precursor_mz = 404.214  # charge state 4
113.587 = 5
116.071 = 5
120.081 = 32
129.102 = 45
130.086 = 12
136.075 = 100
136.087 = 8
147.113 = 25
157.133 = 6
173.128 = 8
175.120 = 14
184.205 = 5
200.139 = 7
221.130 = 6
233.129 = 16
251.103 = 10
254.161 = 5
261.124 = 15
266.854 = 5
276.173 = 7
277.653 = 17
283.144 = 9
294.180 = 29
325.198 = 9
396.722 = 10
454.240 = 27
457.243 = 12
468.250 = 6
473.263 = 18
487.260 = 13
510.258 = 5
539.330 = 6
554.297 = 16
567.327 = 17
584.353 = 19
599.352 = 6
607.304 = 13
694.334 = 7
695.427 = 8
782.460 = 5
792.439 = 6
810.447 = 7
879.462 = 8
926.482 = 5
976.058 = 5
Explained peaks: immonium F = 120.08; y1-H2O = 129.10; y1-NH3 = 130.09; immonium Y = 136.08; y1 = 147.11; internal PY-CO = 233.13; internal YS = 251.10; b2 = 254.16; internal PY = 261.12; y2-H2O = 276.17; y4++ = 277.65; y2 = 294.18; b3 = 325.20; b7-H2O++ = 396.72; b4 = 454.24; y3 = 457.24; b8++ = 487.26; a5 = 539.33; y4 = 554.30; b5 = 567.33; b6 = 695.43; b7-H2O = 792.44; b7 = 810.45
Assignment: RPAEIKDYSPYFK, secure, 99%
Modifications: none
Molecular formula: C76H112N18O21
Calculated monoisotopic mass: 1612.8249 Da
Bonds covered: 11 of 12
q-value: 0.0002
Source protein: Keratin, type I cytoskeletal 14 (KRT14, P02533)
Protein's organism: Homo sapiens
Neutral mass: 1612.827 Da
Stretches of unproven order: R1-P2

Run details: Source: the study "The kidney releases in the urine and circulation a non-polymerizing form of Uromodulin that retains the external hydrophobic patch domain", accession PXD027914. Organism: Homo sapiens. Sample conditions: material: urine; method: Orbitrap Exploris 480, FAIMS 3 compensation voltages, 180 min gradient. The protease used was trypsin. Peptide fragmentation: HCD.